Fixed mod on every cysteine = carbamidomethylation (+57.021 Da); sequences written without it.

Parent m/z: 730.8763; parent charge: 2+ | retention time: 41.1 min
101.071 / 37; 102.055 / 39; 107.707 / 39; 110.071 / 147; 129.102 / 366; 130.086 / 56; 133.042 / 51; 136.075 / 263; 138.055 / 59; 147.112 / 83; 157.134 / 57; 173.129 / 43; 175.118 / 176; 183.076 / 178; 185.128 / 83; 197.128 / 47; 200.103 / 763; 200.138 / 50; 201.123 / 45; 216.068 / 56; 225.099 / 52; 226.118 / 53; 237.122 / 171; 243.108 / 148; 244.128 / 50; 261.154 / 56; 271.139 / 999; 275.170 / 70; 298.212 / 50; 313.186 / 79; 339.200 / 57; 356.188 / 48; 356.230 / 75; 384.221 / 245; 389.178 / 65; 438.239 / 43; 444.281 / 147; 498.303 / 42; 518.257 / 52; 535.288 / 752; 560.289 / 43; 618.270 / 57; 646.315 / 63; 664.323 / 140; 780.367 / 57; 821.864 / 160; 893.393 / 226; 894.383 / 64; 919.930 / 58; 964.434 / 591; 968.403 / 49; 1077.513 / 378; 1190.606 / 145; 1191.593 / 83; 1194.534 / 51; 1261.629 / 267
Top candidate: AQALLANDEPYQK
Confidence: confident
Modified residues: none
Molecular formula: C64H101N17O22
Theoretical neutral mass: 1459.7307 Da
Mass error: +5.0 ppm
Share of listed intensity explained: 74%
Cleavages seen: 10 of 12
Protein match: NIPSNAP domain-containing protein (100114375, A0A7M7G1Y8)
Protein's organism: Nasonia vitripennis
Neutral mass: 1459.738 Da
Fragment ions: 101.071 = imm Q; 102.055 = imm E; 129.102 = y1-H2O; 130.086 = y1-NH3; 136.075 = imm Y; 147.112 = y1; 157.134 = int AL-CO; 183.076 = b2-NH3; 185.128 = int AL; 200.103 = b2; 271.139 = b3; 275.170 = y2; 298.212 = int ALL; 313.186 = int QAL; 356.230 = a4; 384.221 = b4; 389.178 = int PYQ; 438.239 = y3; 518.257 = y4-NH3; 535.288 = y4; 646.315 = y5-H2O; 664.323 = y5; 893.393 = y7; 964.434 = y8; 1077.513 = y9; 1190.606 = y10; 1261.629 = y11

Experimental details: Sample: Nasonia vitripennis. Peptides were generated by digestion with trypsin. Measured on Q Exactive HF.